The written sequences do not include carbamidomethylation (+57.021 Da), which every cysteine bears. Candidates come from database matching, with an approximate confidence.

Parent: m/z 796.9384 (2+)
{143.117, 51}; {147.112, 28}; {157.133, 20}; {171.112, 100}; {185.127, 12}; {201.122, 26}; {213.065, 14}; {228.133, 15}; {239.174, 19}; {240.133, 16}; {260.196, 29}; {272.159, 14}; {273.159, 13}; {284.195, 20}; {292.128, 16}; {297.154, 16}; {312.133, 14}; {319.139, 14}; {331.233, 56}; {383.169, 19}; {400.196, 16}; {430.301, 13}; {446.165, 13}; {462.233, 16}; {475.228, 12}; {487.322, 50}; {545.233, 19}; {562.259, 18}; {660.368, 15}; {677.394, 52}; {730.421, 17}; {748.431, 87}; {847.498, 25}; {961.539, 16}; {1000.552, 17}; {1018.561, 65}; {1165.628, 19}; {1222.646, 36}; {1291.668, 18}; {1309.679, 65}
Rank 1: VAISGFGNVAW[+3.9949]GVALK
Probability: 90%
Modified residues: oxidation to kynurenine on W11; Chemical formula: C74H117N19O20; Intensity explained: 79%; Source protein: Glutamate dehydrogenase (Fjoh_0708, A5FM33); Protein's organism: Flavobacterium johnsoniae
Annotation: 143.117 [a2]; 147.112 [y1]; 157.133 [int AI-CO]; 171.112 [b2]; 185.127 [int AI]; 201.122 [int IS]; 228.133 [int GVA]; 260.196 [y2]; 272.159 [int AIS]; 284.195 [b3]; 292.128 [int SGF]; 319.139 [int FGN]; 331.233 [y3]; 430.301 [y4]; 475.228 [int NVAW[+3.9949]]; 487.322 [y5]; 660.368 [y6-NH3]; 677.394 [y6]; 748.431 [y7]; 847.498 [y8]; 961.539 [y9]; 1018.561 [y10]; 1165.628 [y11]; 1222.646 [y12]; 1291.668 [y13-H2O]; 1309.679 [y13]

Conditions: Material from Flavobacterium johnsoniae UW101 was analysed. Conditions of this sample: strain: UW101; material: soluble fraction; extract: SDS-PAGE gel bands, trypsin digest. Enzymatic digestion was performed using trypsin. Measured on Orbitrap Fusion Lumos.